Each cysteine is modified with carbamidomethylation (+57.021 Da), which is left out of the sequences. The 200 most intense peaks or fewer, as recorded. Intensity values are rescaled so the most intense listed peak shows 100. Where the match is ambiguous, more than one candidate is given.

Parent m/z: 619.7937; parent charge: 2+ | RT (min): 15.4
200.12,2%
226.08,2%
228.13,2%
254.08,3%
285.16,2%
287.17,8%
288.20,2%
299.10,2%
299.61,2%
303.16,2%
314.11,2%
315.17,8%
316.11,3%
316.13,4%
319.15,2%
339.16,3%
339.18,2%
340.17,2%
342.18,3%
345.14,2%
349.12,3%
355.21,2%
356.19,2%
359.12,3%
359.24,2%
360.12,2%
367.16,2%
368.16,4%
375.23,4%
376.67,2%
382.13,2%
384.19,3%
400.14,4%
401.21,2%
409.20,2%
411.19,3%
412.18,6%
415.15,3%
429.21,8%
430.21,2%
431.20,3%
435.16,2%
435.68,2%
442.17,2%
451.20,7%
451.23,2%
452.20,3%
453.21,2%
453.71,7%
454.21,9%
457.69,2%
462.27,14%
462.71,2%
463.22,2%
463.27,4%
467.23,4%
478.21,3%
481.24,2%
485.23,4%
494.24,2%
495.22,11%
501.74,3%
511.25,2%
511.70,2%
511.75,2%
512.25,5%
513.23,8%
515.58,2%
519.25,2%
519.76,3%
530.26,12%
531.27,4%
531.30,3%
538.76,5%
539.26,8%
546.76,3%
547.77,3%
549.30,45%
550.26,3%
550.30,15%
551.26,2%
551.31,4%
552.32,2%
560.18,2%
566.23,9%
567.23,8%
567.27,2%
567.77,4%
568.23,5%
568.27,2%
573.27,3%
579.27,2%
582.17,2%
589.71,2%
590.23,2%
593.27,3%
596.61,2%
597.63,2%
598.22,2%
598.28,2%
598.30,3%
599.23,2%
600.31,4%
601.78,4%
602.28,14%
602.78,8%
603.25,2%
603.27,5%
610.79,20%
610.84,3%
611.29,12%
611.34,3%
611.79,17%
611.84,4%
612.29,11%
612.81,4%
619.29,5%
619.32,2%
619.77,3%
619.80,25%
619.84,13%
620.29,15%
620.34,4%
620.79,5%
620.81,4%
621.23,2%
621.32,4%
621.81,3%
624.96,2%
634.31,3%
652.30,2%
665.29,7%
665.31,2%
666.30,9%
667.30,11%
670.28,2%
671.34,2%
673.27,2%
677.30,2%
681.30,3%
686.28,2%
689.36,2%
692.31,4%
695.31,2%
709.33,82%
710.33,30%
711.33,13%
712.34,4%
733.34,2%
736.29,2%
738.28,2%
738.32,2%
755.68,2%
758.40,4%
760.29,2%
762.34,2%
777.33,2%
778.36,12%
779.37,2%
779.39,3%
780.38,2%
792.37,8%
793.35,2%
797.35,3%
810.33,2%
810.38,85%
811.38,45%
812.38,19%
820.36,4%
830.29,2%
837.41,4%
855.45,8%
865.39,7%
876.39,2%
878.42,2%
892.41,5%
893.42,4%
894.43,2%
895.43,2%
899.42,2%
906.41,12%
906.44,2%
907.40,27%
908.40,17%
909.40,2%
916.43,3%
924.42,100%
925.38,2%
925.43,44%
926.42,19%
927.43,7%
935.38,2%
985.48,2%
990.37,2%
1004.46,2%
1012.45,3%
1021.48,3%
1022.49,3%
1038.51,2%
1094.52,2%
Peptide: SGGLNTCSSSIR (prob. 99%)
Error: +0.6 ppm; Intensity explained: 61%; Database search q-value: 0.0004; Observed mass: 1237.573 Da; Stretches of unproven order: S1-G2, I11-R12
Explained peaks:
ion	m/z
internal-LN	228.13
a4+	287.17
y2+	288.20
b4+	315.17
internal-GGLN	342.18
internal-TCS	349.12
y3+	375.23
a5+	401.21
b5-H2O+	411.19
b5-NH3+	412.18
b5+	429.21
b5+ 13C	430.21
y8-H2O++	453.71
y8-NH3++	454.21
y4+	462.27
y8++	462.71
y8++ 13C	463.22
y4+ 13C	463.27
b6-H2O+	512.25
b6-NH3+	513.23
y9++	519.25
b6+	530.26
y10-H2O++	538.76
y10-NH3++	539.26
y10++	547.77
y5+	549.30
y5+ 13C	550.30
y5+ 13C2	551.31
y11-H2O++	567.27
y11-NH3++	567.77
y11-NH3++ 13C	568.27
precursor-H2O++	610.79
precursor-H2O++ 13C	611.29
precursor-H2O++ 13C2	611.79
precursor-H2O++ 13C3	612.29
precursor++	619.80
b7-NH3+	673.27
y6-NH3+	692.31
y6+	709.33
y6+ 13C	710.33
y6+ 13C2	711.33
y6+ 13C3	712.34
b8-NH3+	760.29
b8+	777.33
y7-H2O+	792.37
y7-NH3+	793.35
y7+	810.38
y7+ 13C	811.38
y7+ 13C2	812.38
y8-H2O+	906.41
y8-NH3+	907.40
y8-NH3+ 13C	908.40
y8-NH3+ 13C2	909.40
y8+	924.42
y8+ 13C	925.43
y10+	1094.52

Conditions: The sample originates from Adineta vaga. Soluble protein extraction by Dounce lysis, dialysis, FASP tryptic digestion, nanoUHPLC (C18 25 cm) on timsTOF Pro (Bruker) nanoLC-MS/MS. The sample: material: whole animal soluble protein extract. The proteins were cleaved with trypsin. These spectra were measured on timsTOF Pro.